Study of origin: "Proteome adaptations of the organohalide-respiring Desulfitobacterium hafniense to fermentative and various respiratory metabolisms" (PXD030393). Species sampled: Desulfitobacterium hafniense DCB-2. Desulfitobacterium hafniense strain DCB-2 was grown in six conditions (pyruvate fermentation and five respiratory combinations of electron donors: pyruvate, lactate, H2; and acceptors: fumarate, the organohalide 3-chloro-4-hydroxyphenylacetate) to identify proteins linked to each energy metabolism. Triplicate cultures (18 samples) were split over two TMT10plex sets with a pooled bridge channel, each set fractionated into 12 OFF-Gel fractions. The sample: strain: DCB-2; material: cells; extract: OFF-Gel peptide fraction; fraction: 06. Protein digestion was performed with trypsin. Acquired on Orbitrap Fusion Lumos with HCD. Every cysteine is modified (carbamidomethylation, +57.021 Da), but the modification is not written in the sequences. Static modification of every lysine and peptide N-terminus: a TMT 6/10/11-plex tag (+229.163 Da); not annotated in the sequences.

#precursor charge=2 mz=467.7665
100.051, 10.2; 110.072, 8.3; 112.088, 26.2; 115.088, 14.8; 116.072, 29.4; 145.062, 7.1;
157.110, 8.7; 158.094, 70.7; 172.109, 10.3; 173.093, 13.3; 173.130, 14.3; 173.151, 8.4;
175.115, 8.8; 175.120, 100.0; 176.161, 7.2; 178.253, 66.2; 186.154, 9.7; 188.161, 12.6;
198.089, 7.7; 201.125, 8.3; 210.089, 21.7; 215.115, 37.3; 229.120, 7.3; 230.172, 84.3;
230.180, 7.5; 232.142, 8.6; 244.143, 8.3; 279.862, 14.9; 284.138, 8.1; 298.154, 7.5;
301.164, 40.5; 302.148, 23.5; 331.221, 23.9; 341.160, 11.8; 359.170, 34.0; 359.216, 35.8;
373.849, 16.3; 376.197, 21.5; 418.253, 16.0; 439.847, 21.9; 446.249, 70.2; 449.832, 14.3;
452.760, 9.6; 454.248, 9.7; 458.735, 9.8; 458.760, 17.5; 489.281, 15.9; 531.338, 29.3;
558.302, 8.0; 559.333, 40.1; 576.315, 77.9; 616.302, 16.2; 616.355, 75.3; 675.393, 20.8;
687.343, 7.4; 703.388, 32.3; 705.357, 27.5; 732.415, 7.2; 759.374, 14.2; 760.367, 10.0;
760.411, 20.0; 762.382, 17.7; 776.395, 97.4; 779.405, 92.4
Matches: {"ESIGSGR": "99%"}
Modifications: only the fixed ones
Elemental formula: C35[13C]4H68N11[15N]O14
Mass error: +10.9 ppm
Matched intensity: 60%
Species: Desulfitobacterium hafniense
Measured neutral mass: 933.518 Da
Explained peaks:
mz,ion
112.088,R-NH3 immonium
145.062,internal GS
157.110,y1-H2O+
158.094,y1-NH3+
173.130,internal SI-CO
175.120,y1+
201.125,internal SI
215.115,y2-NH3+
230.172,whole tag
232.142,y2+
301.164,y3-H2O+
302.148,y3-NH3+
331.221,a1+
359.170,y4-NH3+
359.216,b1+
376.197,y4+
418.253,a2+
446.249,b2+
458.760,prec-H2O++
489.281,y5+
531.338,a3+
558.302,y6-H2O+
559.333,b3+
576.315,y6+
616.355,b4+
675.393,a5+
703.388,b5+
732.415,a6+
760.411,b6+